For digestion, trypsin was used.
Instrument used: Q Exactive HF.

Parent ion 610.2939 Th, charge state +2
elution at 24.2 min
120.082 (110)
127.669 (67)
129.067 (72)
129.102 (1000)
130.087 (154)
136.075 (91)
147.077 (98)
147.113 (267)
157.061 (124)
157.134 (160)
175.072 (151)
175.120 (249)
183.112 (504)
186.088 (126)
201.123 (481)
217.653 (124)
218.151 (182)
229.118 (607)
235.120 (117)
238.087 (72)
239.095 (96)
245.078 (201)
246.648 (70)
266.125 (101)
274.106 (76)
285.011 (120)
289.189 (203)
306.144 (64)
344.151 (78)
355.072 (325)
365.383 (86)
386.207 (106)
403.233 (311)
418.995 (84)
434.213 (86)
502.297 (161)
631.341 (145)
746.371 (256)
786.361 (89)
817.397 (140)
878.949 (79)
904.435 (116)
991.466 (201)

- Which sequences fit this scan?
  LDSSADEVNAAK
Confidence in the match: high
Runners-up: nothing close

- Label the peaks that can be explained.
  129.102: y1-H2O | 130.087: y1-NH3 | 147.077: internal SS-CO | 147.113: y1 | 157.061: internal SS-H2O | 175.072: internal SS | 186.088: internal NA | 201.123: a2 | 218.151: y2 | 229.118: b2 | 245.078: internal DE | 274.106: internal SAD | 289.189: y3 | 386.207: y4-NH3 | 403.233: y4 | 502.297: y5 | 631.341: y6 | 746.371: y7 | 817.397: y8 | 904.435: y9 | 991.466: y10

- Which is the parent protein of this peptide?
  60S ribosomal protein L13 (IFM46972_10174, A0A8H3SAR8, Aspergillus udagawae), residues 146 to 157 (other genes whose proteins hold it: 4).

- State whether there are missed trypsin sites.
  Zero.

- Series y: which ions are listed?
  y1, y2, y3, y4, y5, y6, y7, y8, y9 and y10.